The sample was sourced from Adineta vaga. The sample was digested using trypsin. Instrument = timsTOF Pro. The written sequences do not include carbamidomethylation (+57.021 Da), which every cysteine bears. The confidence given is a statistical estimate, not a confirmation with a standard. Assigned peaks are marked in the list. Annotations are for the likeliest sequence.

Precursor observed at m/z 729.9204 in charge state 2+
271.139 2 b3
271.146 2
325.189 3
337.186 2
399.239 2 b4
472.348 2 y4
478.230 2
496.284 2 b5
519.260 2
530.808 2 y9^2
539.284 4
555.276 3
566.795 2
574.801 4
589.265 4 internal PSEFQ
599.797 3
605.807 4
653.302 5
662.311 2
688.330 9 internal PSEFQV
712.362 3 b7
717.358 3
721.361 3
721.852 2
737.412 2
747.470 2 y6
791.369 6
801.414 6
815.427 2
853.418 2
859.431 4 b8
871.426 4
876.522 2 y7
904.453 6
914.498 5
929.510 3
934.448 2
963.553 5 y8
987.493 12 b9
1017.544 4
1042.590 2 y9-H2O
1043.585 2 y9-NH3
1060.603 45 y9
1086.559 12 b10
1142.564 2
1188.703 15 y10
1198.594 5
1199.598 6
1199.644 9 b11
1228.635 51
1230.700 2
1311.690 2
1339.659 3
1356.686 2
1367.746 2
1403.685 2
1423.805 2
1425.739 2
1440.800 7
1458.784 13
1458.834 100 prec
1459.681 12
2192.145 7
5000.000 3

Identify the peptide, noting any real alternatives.
GNVKPSEFQVLIK
P(correct): 0.99
Other possibilities: none